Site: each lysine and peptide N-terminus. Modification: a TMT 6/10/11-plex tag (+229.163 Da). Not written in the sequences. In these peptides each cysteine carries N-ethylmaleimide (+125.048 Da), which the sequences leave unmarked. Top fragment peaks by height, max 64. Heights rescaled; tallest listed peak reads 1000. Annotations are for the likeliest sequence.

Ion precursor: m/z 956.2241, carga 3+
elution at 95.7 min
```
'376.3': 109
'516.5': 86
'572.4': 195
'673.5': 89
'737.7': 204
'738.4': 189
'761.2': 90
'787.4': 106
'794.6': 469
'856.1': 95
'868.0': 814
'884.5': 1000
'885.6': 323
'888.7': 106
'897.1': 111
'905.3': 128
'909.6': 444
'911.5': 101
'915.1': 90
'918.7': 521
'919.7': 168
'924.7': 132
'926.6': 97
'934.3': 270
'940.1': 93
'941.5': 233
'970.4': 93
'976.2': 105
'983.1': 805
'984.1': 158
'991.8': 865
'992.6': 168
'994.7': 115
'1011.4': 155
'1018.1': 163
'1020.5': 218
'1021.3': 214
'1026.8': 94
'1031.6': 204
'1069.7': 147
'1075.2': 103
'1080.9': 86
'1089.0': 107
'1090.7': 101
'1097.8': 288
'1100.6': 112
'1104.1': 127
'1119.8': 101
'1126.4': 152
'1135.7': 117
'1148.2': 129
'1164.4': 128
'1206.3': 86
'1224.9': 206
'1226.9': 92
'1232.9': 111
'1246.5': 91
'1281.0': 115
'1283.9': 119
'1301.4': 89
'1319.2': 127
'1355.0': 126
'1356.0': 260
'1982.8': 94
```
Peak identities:
  376.3 y1
  516.5 y7++
  572.4 y3
  673.5 y4
  787.4 y5
  794.6 b11++
  868.0 b12++
  884.5 y6
  885.6 y6 isotope
  909.6 b13-H2O++
  918.7 b13++
  983.1 b14-H2O++
  991.8 b14++
  1031.6 y7
  1097.8 b16++
  1148.2 b17++
  1246.5 b19++
  1283.9 y19++
Top hit: ALQGFKEGNALFTFPNTPVK
Match confidence: 99%
Could also be: none
PTMs: only the fixed ones | Chemical formula: C126[13C]12H215N28[15N]3O34 | Precursor error: +5.0 ppm | Intensity explained: 52% | Species: Mus musculus | Measured neutral mass: 2865.650 Da | Residues whose order the peaks leave open: L2-L11, P18-V19

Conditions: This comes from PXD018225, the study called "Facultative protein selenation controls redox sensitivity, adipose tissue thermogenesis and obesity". The biological source of the sample is Mus musculus. Digestion enzyme: trypsin. Mass spectrometer LTQ Orbitrap Velos, fragmentation CID. Fragment tolerance: 0.5 m/z.